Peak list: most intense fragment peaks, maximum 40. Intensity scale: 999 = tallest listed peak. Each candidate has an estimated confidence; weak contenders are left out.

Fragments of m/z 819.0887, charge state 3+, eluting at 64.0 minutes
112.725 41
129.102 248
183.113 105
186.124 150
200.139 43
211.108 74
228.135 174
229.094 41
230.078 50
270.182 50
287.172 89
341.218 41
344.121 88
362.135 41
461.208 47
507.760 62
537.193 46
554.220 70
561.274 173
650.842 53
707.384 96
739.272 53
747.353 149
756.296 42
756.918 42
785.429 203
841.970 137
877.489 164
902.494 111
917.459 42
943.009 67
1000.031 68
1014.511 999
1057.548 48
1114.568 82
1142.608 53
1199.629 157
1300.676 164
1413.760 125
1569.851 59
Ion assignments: 1014.511 (y10), 785.429 (y16^2+), 228.135 (b2), 561.274 (y6), 877.489 (y18^2+), 1300.676 (y13), 1199.629 (y12), 186.124 (internal GK), 747.353 (y7), 841.970 (y17^2+), 1413.760 (y14), 707.384 (y14^2+), 287.172 (internal TGK), 344.121 (internal NND), 1114.568 (y22^2+), 211.108 (b2-17), 554.220 (b5-17), 1000.031 (y20^2+), 943.009 (y19^2+), 507.760 (y10^2+), 1569.851 (y16), 1142.608 (y11), 650.842 (y13^2+), 270.182 (internal LGV), 230.078 (internal ND), 1057.548 (y21^2+), 200.139 (a2), 756.918 (y15^2+), 756.296 (b7-17), 917.459 (y9), 341.218 (internal ALGV), 229.094 (internal NN)
Peptide matches:
* LNNDNMALGVLTGKPVAWGGSQGR [99%]
Mods: none | Calculated mass: 2454.2438 Da | Precursor mass error: +0.2 ppm | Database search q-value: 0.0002 | Stretches of unproven order: L1-N2, V16-A17, G19-R24

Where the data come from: Cleavage enzyme: trypsin. Tandem mass spectra were obtained on Orbitrap Exploris 480 by means of HCD fragmentation.